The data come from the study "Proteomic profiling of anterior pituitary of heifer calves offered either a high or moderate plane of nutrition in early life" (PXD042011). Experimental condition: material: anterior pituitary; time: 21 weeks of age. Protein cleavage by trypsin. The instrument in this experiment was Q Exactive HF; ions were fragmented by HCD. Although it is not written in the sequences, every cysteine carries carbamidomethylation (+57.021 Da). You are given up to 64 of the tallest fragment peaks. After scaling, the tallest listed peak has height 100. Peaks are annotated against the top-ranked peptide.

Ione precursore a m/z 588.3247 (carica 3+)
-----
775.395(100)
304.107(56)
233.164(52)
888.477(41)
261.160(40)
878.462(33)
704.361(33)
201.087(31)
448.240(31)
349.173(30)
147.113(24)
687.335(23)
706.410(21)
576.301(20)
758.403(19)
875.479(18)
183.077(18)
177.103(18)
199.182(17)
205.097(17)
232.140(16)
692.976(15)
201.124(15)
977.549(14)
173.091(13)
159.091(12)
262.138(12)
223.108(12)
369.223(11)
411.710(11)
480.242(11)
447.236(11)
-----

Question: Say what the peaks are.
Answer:
ion	m/z
y1 +K	147.113
y2 +D	262.138
y3 +S	349.173
y4 +V	448.240
y5 +Q	576.301
y6 +Q	704.361
y7 +A	775.395
y8 +I	888.477
b2 +IF	261.160
b8	875.479
y6-NH3	687.335
b7-H2O	758.403
a2	233.164
TA internal	173.091
AE-H2O internal	183.077
AE internal	201.087

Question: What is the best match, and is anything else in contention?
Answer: IFLTTAEVIAQQVSDK
Est. probability: 99%
Close rivals: n/a

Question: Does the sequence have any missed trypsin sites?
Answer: Zero.